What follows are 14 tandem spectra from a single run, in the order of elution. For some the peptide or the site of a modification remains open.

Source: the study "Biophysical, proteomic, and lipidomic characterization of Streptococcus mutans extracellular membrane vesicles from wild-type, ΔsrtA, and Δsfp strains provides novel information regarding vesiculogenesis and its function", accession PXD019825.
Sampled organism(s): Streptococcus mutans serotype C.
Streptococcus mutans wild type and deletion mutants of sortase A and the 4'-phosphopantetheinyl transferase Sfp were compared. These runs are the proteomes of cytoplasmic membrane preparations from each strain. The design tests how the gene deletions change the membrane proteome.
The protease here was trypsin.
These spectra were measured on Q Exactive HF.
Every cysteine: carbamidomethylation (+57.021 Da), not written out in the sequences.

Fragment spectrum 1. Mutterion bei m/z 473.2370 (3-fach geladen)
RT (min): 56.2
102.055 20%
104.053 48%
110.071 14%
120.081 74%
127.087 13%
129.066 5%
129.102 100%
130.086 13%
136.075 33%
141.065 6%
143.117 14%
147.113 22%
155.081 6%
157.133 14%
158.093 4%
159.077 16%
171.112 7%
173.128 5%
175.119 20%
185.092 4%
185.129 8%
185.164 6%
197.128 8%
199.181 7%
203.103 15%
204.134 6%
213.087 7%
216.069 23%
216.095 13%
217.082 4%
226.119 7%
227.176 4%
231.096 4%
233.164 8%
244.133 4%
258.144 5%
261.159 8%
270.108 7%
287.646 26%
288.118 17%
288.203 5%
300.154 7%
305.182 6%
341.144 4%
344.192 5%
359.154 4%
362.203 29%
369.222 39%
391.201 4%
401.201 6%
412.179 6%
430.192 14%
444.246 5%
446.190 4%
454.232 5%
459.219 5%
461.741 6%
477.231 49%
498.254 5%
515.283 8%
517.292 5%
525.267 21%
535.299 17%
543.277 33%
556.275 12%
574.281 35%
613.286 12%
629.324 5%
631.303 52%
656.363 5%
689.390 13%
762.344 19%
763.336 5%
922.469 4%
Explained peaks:
147.113 → y1
204.134 → y2
305.182 → y3
362.203 → y4
477.231 → y5
574.281 → y6
287.646 → y6 2+
631.303 → y7
762.344 → y8
159.077 → b2
288.118 → b3
401.201 → b4
543.277 → b6
656.363 → b7
129.102 → y1-H2O
130.086 → y1-NH3
344.192 → y4-H2O
459.219 → y5-H2O
556.275 → y6-H2O
613.286 → y7-H2O
141.065 → b2-H2O
270.108 → b3-H2O
454.232 → b5-H2O
525.267 → b6-H2O
515.283 → a6
127.087 → int. GP-CO
155.081 → int. GP
157.133 → int. IA-CO
185.092 → int. PN(+0.98)-CO
185.129 → int. IA
213.087 → int. PN(+0.98)
300.154 → int. GEI
102.055 → E immonium
104.053 → M immonium
Interpretation: TGEIAAIMGPN(+0.98)GTGK
Estimated probability: 99%
Intensity explained: 59% | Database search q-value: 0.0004 | Measured neutral mass: 1416.689 Da

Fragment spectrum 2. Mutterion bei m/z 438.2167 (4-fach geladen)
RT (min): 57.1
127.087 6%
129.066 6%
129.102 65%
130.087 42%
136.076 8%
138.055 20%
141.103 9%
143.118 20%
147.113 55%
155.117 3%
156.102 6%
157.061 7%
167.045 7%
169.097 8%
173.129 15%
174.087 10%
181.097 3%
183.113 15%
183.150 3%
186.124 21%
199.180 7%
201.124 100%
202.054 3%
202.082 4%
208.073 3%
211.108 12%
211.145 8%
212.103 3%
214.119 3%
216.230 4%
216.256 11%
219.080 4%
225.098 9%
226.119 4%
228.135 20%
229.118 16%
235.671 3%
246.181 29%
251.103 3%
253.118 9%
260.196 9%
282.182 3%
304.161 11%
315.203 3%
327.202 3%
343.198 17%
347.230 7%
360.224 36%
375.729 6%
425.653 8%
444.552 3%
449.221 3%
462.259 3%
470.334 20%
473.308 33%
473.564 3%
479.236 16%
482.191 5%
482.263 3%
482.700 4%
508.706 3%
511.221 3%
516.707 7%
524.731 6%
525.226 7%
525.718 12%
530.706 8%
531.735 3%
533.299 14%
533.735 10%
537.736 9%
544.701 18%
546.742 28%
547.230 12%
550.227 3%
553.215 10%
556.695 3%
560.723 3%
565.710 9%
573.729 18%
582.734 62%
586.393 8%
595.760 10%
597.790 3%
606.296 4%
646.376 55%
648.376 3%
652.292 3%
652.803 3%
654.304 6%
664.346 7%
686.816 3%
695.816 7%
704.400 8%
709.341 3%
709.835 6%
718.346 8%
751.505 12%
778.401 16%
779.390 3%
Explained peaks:
147.113 → y1
246.181 → y2
360.224 → y3
473.308 → y4
586.393 → y5
449.221 → y8 2+
606.296 → y11 2+
718.346 → y13 2+
479.236 → y13 3+
202.082 → b2
582.734 → b11 2+
695.816 → b13 2+
129.102 → y1-H2O
130.087 → y1-NH3
343.198 → y3-NH3
597.790 → y11-NH3 2+
709.341 → y13-H2O 2+
709.835 → y13-NH3 2+
573.729 → b11-H2O 2+
686.816 → b13-H2O 2+
174.087 → a2
327.202 → int. LNV
Interpretation: NSLSHNLSTGDLLNVK plus a calcium ion in place of two protons (+37.947 Da), site not determined
Estimated probability: 90%
Measured neutral mass: 1748.838 Da

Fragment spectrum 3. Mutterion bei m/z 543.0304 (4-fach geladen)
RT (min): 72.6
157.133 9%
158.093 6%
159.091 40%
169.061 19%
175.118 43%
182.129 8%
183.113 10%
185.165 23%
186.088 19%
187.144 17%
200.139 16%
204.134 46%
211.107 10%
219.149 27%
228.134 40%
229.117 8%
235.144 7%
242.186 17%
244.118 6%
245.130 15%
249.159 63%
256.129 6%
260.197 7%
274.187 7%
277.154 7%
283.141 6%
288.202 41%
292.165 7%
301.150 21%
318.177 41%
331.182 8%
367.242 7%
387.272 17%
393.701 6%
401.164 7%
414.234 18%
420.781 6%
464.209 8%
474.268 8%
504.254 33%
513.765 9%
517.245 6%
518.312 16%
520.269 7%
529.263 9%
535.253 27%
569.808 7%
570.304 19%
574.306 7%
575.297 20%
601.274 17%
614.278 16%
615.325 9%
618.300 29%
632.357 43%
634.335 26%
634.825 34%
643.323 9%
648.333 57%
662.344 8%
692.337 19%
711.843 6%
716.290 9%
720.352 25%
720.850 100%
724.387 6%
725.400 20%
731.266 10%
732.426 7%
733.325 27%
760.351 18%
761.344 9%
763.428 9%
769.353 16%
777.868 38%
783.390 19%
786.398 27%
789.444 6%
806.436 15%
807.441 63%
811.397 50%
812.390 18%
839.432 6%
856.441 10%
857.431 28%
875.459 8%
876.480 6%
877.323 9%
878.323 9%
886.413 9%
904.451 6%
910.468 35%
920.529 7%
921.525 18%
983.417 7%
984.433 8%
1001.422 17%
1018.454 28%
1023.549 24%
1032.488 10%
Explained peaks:
204.134 → y2
318.177 → y3
504.254 → y4
618.300 → y5
733.325 → y6
1018.454 → y9
535.253 → b5
648.333 → b6
811.397 → b7
910.468 → b8
1023.549 → b9
662.344 → b12 2+
301.150 → y3-NH3
244.118 → y4-NH3 2+
601.274 → y5-NH3
716.290 → y6-NH3
886.413 → y8-NH3
1001.422 → y9-NH3
517.245 → b5-H2O
401.164 → int. N(+0.98)GLD
414.234 → int. LKN(+0.98)G
159.091 → W immonium
Interpretation: AGYKDLYVLKN(+0.98)GLDNWNGK
Estimated probability: 90%
Intensity explained: 30% | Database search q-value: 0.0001 | Measured neutral mass: 2168.092 Da

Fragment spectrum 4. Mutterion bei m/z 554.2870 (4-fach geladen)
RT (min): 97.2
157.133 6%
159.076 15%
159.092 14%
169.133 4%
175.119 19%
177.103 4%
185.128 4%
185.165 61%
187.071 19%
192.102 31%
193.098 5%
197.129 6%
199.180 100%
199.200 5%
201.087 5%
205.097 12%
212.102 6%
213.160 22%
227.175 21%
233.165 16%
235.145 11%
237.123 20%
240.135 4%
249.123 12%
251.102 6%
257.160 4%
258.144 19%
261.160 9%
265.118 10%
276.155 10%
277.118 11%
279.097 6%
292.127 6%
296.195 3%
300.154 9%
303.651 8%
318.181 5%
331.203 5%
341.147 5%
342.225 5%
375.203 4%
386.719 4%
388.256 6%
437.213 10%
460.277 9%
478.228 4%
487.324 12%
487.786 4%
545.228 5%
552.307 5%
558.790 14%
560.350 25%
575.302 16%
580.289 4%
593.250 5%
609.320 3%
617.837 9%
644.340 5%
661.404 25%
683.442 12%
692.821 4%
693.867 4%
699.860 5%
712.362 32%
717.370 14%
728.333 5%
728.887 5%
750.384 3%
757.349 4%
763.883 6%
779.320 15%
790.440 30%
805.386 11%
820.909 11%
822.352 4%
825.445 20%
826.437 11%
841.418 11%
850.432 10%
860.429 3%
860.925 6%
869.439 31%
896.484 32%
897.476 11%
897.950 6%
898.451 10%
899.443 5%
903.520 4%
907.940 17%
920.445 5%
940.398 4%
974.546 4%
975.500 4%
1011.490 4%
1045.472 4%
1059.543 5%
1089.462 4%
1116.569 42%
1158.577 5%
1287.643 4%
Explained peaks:
388.256 → y3
487.324 → y4
683.442 → y6
342.225 → y6 2+
763.883 → y13 2+
820.909 → y14 2+
869.439 → y15 2+
213.160 → b2
1089.462 → b9
257.160 → y2-H2O
258.144 → y2-NH3
860.429 → y15-H2O 2+
860.925 → y15-NH3 2+
185.165 → a2
Interpretation: IVYTPNEYAVLTEPVVLQK with a calcium ion in place of two protons (+37.947 Da); the site is not settled
Estimated probability: 40%
Measured neutral mass: 2213.119 Da

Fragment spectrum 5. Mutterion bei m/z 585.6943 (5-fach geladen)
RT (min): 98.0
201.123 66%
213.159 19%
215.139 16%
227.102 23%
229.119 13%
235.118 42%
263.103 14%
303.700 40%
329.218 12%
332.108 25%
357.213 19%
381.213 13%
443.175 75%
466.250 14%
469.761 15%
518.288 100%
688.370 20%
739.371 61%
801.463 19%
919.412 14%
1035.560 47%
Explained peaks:
381.213 → y3
688.370 → y6
801.463 → y7
469.761 → y8 2+
1035.560 → y9
518.288 → y9 2+
739.371 → y13 2+
201.123 → b2
357.213 → b4
329.218 → a4
227.102 → int. PE
229.119 → int. ID
235.118 → int. PH
263.103 → int. FD
332.108 → int. DTD
443.175 → int. DPET
Interpretation: LSGVVNGIDTDLFDPETDPHLAVHFSK with an M+1 precursor
Estimated probability: 50%
Other candidates: LSGVVN(+0.98)GIDTDLFDPETDPHLAVHFSK (40%)
Measured neutral mass: 2923.435 Da (M+1 peak)

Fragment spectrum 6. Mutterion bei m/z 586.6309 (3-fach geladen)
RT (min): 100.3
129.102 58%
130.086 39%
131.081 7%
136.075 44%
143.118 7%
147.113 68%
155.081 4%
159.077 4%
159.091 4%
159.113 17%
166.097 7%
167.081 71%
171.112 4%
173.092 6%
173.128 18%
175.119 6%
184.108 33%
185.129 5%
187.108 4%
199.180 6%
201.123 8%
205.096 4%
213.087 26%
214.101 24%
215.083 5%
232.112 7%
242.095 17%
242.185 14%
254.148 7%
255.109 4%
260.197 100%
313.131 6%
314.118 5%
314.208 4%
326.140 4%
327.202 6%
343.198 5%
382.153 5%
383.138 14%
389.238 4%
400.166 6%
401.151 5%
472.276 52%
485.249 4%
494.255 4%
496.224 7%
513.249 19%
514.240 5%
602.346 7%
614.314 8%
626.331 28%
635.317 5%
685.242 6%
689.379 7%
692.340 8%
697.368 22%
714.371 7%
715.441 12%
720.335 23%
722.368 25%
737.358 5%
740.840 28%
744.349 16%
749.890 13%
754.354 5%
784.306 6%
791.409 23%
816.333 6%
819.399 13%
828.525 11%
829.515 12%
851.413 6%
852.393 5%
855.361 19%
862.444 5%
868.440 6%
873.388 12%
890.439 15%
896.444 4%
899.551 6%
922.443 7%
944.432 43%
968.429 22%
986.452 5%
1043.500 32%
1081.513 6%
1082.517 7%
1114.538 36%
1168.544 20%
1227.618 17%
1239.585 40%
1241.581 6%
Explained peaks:
147.113 → y1
260.197 → y2
472.276 → y4
722.368 → y6
873.388 → y7
944.432 → y8
1043.500 → y9
1114.538 → y10
1227.618 → y11
614.314 → y11 2+
714.371 → y13 2+
749.890 → y14 2+
129.102 → y1-H2O
130.086 → y1-NH3
242.185 → y2-H2O
242.095 → b2-H2O
313.131 → b3-H2O
314.118 → b3-NH3
400.166 → b4-H2O
401.151 → b4-NH3
513.249 → b5-H2O
626.331 → b6-H2O
697.368 → b7-H2O
232.112 → a2
131.081 → int. AS-CO
143.118 → int. AV-CO
159.077 → int. AS
171.112 → int. AV
173.128 → int. SI-CO
185.129 → int. LA
201.123 → int. SI
213.087 → int. PD
314.208 → int. SIL
136.075 → Y immonium
Interpretation: QMASILAVAESYPDLK with a sodium ion in place of a proton (+21.982 Da) (unlocalised)
Estimated probability: 90%
Measured neutral mass: 1756.871 Da

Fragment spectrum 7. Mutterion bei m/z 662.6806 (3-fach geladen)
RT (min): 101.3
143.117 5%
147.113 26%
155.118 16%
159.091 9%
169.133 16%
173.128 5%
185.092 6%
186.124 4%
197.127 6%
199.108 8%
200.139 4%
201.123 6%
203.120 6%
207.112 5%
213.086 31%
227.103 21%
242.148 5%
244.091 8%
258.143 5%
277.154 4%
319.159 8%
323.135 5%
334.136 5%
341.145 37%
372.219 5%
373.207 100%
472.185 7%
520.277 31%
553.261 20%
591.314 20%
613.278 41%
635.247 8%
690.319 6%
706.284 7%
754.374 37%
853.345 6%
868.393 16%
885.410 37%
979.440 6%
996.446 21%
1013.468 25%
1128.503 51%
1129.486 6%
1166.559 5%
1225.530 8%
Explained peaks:
147.113 → y1
319.159 → y3
553.261 → y5
868.393 → y8
996.446 → y9
1166.559 → y11
242.148 → b2
186.124 → y2-H2O
979.440 → y9-NH3
Interpretation: LQSTYIIGLQDSISFDGK with an M+1 precursor
Estimated probability: 90%
Intensity explained: 16% | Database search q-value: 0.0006 | Measured neutral mass: 1985.020 Da (M+1 peak)

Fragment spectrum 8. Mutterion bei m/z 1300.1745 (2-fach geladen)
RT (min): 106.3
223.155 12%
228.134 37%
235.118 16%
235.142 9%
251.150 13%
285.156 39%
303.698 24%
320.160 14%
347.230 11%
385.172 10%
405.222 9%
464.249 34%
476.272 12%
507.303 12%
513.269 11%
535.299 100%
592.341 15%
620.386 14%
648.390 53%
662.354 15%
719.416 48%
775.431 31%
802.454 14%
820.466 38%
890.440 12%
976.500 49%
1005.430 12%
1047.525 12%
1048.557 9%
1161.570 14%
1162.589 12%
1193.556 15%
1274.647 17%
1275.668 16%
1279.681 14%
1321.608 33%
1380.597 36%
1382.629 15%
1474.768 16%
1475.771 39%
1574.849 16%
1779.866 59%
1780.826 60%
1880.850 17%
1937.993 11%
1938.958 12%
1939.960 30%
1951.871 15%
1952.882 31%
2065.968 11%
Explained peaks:
464.249 → y4
592.341 → y5
976.500 → y9
1162.589 → y11
1275.668 → y12
1475.771 → y14
1574.849 → y15
1939.960 → y18
320.160 → b3
235.142 → a2
Interpretation: YVGLNLSDYVSIIN(+0.98)APTADKPYGK
Estimated probability: 75%
Measured neutral mass: 2598.334 Da

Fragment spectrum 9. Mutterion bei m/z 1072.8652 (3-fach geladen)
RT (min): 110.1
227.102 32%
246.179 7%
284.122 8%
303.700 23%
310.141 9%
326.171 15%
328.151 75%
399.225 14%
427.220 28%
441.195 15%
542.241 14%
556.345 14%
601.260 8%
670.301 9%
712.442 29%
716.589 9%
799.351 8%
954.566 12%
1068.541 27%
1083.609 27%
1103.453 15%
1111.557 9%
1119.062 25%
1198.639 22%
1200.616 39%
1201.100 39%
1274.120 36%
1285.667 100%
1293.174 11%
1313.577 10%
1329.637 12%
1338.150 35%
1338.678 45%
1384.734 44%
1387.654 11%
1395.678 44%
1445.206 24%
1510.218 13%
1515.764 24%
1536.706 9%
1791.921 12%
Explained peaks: none
Interpretation: no confident match
Measured neutral mass: 3215.574 Da

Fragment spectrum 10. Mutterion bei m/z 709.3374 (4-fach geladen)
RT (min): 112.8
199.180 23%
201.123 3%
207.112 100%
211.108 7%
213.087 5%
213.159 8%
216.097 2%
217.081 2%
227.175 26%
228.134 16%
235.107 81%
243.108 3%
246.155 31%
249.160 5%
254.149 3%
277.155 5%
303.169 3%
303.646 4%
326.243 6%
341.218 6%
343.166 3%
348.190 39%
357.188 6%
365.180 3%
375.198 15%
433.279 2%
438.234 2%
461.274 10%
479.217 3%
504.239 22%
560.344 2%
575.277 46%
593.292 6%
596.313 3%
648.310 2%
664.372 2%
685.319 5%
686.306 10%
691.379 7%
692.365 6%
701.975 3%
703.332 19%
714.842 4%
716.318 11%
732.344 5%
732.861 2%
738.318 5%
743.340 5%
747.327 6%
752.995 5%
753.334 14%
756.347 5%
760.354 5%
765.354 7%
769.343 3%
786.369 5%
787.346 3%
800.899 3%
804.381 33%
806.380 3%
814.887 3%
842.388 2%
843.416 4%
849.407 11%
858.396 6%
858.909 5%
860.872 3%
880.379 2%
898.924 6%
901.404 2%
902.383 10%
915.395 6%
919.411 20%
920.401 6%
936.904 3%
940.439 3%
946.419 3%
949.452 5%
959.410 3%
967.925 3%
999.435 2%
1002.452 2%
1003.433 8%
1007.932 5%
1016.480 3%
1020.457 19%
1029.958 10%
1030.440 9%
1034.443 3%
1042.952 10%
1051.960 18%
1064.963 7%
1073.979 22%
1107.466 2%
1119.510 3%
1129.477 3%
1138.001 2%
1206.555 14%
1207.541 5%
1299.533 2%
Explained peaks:
246.155 → y2
375.198 → y3
504.239 → y4
575.277 → y5
703.332 → y6
804.381 → y7
919.411 → y8
1020.457 → y9
1206.555 → y11
860.872 → y15 2+
967.925 → y17 2+
1073.979 → y19 2+
1138.001 → y20 2+
235.107 → b2
348.190 → b3
461.274 → b4
560.344 → b5
357.188 → y3-H2O
685.319 → y6-H2O
686.306 → y6-NH3
343.166 → y6-H2O 2+
786.369 → y7-H2O
901.404 → y8-H2O
902.383 → y8-NH3
1002.452 → y9-H2O
1003.433 → y9-NH3
959.410 → y17-NH3 2+
1064.963 → y19-H2O 2+
1129.477 → y20-NH3 2+
207.112 → a2
433.279 → a4
199.180 → int. LL-CO
201.123 → int. TV
213.087 → int. PD
213.159 → int. LV
217.081 → int. TD
227.175 → int. LL
228.134 → int. VQ
249.160 → int. YL-CO
277.155 → int. YL
326.243 → int. LLV
341.218 → int. LVQ
Interpretation: AYLLVQPDLTFETVSVTDTQAEEAR, carrying a calcium ion in place of two protons (+37.947 Da) at an undetermined site
Estimated probability: 90%
Measured neutral mass: 2833.320 Da

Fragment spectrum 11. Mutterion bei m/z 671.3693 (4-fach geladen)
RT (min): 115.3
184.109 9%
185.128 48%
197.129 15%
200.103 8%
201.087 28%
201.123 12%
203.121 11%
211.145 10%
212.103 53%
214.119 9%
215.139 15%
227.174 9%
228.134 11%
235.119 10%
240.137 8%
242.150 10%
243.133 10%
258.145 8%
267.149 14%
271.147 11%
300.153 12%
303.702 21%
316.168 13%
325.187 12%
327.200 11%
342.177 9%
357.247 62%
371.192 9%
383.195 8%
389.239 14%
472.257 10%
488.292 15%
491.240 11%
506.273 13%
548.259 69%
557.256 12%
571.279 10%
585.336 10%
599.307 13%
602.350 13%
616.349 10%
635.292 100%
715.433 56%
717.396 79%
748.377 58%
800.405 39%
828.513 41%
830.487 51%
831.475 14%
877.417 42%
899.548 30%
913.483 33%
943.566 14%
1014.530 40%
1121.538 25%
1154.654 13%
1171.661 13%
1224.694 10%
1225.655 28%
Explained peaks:
357.247 → y3
488.292 → y4
616.349 → y5
717.396 → y6
830.487 → y7
943.566 → y8
800.405 → b7
913.483 → b8
1014.530 → b9
1225.655 → b11
267.149 → a2
325.187 → int. PNL
506.273 → int. PHTAV
Interpretation: FFPHTAVITPNLAEAELLTQMPIK with an M+1 precursor
Estimated probability: 90%
Intensity explained: 30% | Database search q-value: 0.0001 | Measured neutral mass: 2681.448 Da (M+1 peak)

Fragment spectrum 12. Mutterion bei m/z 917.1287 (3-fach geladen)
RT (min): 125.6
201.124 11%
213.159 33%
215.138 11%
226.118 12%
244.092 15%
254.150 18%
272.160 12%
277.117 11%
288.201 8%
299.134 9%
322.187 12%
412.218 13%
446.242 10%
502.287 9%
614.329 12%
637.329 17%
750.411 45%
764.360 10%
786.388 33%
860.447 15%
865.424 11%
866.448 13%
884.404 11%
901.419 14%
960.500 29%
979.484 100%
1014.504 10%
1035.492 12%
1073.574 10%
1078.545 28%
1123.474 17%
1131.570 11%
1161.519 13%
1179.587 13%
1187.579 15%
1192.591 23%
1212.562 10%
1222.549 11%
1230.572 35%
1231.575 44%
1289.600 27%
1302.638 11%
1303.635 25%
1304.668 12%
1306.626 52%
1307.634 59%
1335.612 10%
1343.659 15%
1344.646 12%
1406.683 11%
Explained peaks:
322.187 → y2
637.329 → y5
750.411 → y6
865.424 → y7
979.484 → y8
1078.545 → y9
1192.591 → y10
1306.626 → y11
786.388 → b7
901.419 → b8
1014.504 → b9
1230.572 → b11
1343.659 → b12
1289.600 → y11-NH3
884.404 → b8-NH3
1212.562 → b11-H2O
201.124 → int. LS
213.159 → int. LV
1231.575 → b11 isotope
1307.634 → y11 isotope
Interpretation: LKVEDNSDLSELVNNVNDLSEVFR with an M+1 precursor
Estimated probability: 95%
Intensity explained: 60% | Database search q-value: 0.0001 | Measured neutral mass: 2748.364 Da (M+1 peak)

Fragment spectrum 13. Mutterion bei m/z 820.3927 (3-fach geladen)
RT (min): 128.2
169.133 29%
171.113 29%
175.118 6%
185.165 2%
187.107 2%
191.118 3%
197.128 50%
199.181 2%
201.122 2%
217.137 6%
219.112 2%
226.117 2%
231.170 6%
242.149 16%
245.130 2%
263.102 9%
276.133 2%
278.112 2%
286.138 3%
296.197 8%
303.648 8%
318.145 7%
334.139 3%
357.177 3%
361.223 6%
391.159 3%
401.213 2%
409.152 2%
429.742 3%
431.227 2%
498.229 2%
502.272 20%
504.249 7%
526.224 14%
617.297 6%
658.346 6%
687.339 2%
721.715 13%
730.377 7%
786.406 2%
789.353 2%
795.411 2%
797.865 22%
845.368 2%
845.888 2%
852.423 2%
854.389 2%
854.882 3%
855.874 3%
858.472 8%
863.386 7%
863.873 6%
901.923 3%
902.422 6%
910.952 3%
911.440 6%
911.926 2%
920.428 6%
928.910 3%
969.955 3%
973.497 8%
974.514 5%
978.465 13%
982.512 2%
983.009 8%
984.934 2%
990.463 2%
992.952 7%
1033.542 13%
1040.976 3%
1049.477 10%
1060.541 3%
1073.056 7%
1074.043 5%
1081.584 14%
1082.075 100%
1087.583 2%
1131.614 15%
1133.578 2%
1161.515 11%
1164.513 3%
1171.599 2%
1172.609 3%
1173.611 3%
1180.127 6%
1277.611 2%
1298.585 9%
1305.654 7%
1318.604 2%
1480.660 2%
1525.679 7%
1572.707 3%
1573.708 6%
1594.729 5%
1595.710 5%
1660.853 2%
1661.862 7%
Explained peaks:
231.170 → y2
990.463 → y8
1161.515 → y10
1298.585 → y11
1525.679 → y13
978.465 → y17 2+
171.113 → b2
242.149 → b3
504.249 → b5
854.389 → b16 2+
1049.477 → b19 2+
969.955 → y17-NH3 2+
845.888 → b16-NH3 2+
901.923 → b17-H2O 2+
902.422 → b17-NH3 2+
1040.976 → b19-NH3 2+
Interpretation: LGAFDPGYINLHGNESLYNMLV with a sodium ion in place of a proton (+21.982 Da); the site is not settled
Estimated probability: 40%
Measured neutral mass: 2458.156 Da

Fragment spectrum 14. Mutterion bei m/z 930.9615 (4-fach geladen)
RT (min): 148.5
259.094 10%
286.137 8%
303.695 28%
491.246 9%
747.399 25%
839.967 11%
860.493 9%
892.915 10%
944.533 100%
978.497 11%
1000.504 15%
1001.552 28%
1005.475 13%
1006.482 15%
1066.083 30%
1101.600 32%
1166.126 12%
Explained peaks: none
Interpretation: no peptide assigned
Measured neutral mass: 3719.817 Da